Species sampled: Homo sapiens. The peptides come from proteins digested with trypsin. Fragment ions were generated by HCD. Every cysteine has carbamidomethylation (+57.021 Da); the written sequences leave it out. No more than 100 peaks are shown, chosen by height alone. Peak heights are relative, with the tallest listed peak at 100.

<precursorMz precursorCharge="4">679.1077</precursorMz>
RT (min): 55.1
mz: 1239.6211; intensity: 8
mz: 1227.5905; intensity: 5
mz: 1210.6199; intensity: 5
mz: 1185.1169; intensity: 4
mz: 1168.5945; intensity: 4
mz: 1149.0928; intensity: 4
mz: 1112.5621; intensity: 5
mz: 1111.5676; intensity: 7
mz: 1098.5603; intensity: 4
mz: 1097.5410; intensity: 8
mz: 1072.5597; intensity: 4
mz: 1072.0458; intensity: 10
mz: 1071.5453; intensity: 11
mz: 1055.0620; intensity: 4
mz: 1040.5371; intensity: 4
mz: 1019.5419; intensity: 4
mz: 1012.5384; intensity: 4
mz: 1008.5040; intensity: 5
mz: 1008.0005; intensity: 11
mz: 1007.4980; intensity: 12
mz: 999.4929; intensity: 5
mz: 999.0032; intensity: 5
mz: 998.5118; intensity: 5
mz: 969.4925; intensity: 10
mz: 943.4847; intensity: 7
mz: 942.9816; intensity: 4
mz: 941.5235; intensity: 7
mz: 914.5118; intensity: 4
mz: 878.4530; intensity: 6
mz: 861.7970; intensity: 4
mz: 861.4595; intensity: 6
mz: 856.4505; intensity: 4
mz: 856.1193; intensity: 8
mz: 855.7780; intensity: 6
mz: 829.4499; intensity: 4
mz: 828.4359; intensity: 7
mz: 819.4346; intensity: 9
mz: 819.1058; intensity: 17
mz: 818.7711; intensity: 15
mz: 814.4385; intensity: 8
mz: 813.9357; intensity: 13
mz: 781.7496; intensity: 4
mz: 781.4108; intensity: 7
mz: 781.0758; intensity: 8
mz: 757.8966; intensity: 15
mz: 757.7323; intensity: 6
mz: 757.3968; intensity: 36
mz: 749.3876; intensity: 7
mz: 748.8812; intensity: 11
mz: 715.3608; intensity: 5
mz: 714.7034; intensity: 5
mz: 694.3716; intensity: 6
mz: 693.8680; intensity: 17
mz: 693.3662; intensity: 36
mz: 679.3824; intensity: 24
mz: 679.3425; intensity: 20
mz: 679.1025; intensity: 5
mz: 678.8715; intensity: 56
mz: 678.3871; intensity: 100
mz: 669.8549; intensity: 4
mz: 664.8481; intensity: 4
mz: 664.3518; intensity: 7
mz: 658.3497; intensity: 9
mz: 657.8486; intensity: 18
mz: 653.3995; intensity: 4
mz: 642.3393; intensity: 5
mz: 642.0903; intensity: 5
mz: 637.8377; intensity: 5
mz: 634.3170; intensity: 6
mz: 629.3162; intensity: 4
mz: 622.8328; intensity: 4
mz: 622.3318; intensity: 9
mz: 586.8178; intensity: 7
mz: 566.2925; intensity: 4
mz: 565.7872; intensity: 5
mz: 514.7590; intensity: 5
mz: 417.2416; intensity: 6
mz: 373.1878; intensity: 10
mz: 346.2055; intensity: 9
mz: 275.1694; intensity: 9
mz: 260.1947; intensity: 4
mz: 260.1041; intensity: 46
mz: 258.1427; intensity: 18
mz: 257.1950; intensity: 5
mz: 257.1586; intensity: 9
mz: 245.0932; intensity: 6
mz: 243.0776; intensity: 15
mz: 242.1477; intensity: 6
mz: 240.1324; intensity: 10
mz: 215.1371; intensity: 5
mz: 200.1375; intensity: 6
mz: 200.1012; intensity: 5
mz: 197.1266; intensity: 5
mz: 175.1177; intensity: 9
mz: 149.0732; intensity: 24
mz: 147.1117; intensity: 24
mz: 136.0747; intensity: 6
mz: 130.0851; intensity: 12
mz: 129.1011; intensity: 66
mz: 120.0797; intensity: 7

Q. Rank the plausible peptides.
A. MQLAKKEEELQAALARVEEEAAQK (confident)

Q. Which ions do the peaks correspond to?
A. [(129.1011, "y1-H2O"), (130.0851, "y1-NH3"), (147.1117, "y1"), (200.1012, "internal QA"), (200.1375, "internal AK"), (242.1477, "internal QL"), (243.0776, "b2-NH3"), (257.1586, "y2-H2O"), (257.1950, "internal KK"), (258.1427, "y2-NH3"), (260.1041, "b2"), (275.1694, "y2"), (346.2055, "y3"), (373.1878, "b3"), (417.2416, "y4"), (565.7872, "y10++"), (566.2925, "y10++ isotope"), (622.3318, "y11++"), (622.8328, "y11++ isotope"), (657.8486, "y12++"), (658.3497, "y12++ isotope"), (679.1025, "precursor++++"), (693.3662, "y13++"), (693.8680, "y13++ isotope"), (694.3716, "y13++ 2nd isotope"), (714.7034, "y19+++"), (748.8812, "y14-NH3++"), (749.3876, "y14-NH3++ isotope"), (757.3968, "y14++"), (757.8966, "y14++ isotope"), (781.0758, "y21+++"), (781.4108, "y21+++ isotope"), (781.7496, "y21+++ 2nd isotope"), (813.9357, "y15++"), (814.4385, "y15++ isotope"), (818.7711, "y22+++"), (819.1058, "y22+++ isotope"), (819.4346, "y22+++ 2nd isotope"), (829.4499, "b7"), (861.4595, "y23+++"), (861.7970, "y23+++ isotope"), (878.4530, "y16++"), (942.9816, "y17++"), (943.4847, "y17++ isotope"), (1007.4980, "y18++"), (1008.0005, "y18++ isotope"), (1008.5040, "y18++ 2nd isotope"), (1071.5453, "y19++"), (1072.0458, "y19++ isotope"), (1149.0928, "b20++")]

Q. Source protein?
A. Myosin-9 (MYH9, P35579), residues 1076 to 1099.

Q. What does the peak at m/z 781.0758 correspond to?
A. m/z 781.0758 corresponds to y21+++, i.e. the last 21 residues (AKKEEELQAALARVEEEAAQK), charge 3+.